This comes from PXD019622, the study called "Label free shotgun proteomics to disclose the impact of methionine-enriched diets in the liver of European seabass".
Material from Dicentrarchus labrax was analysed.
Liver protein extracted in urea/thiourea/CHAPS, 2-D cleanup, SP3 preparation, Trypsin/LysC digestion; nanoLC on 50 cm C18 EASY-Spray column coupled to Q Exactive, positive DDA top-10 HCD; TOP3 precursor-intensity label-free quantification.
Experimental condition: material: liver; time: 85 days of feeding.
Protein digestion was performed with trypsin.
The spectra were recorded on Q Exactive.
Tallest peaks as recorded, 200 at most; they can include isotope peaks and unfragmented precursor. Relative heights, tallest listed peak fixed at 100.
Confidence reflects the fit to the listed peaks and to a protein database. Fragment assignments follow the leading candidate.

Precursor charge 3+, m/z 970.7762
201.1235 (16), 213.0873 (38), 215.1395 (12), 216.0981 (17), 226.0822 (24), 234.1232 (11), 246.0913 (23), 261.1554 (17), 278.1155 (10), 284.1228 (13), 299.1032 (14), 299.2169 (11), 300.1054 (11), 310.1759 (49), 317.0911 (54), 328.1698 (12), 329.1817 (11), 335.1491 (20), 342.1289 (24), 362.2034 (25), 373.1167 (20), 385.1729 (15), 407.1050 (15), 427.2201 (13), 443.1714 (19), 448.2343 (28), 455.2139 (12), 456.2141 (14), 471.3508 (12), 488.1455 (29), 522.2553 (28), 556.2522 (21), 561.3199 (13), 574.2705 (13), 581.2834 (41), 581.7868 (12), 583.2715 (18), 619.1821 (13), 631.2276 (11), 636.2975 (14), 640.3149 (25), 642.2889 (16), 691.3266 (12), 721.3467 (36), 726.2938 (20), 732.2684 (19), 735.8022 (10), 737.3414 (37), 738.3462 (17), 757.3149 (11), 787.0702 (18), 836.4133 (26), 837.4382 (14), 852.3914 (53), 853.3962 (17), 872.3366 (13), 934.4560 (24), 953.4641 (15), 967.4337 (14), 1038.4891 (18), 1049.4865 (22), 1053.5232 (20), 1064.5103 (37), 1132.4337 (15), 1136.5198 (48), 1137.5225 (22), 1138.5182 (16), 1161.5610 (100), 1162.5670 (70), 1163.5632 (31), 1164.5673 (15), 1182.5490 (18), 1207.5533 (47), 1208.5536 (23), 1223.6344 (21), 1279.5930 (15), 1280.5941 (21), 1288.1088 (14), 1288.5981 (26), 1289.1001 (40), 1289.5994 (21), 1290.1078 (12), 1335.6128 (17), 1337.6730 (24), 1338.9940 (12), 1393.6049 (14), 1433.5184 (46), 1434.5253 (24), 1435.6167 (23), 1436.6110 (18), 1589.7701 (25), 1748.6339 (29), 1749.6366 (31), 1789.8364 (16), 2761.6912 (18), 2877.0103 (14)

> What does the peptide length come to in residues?
Length: 25 residues.

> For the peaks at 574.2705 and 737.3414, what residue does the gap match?
Delta = 163.0709; match: tyrosine (Y) (residue mass 163.0633).

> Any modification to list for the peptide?
Yes. What should be reported: carbamidomethylation on C21 and carbamidomethylation on C24.

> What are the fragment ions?
y2 (335.1491), y3 (448.2343), y4 (561.3199), y5 (721.3467), y7 (934.4560), y8 (1049.4865), y9 (1136.5198), y10 (1207.5533), y11 (1335.6128), y15 (1789.8364), b2 (246.0913), b5 (574.2705), b6 (737.3414), b3-H2O (342.1289), b4-H2O (443.1714), b5-H2O (556.2522), internal-PDA (284.1228), internal-NTL (329.1817), internal-PDAT (385.1729), internal-PEDL (455.2139), internal-PEDLQ (583.2715), b6 isotope (738.3462), y9 isotope (1137.5225), y9 2nd isotope (1138.5182), y10 isotope (1208.5536)

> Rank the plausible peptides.
NMNTLYPDATPEDLQASDNVC[+57.0215]IIC[+57.0215]R 99%

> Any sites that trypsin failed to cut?
Count: 0.

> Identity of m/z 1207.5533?
The peak at m/z 1207.5533 comes from y10, that is, the last 10 residues (ASDNVCIICR), charge 1+.

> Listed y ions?
y2, y3, y4, y5, y7, y8, y9, y10, y11 and y15.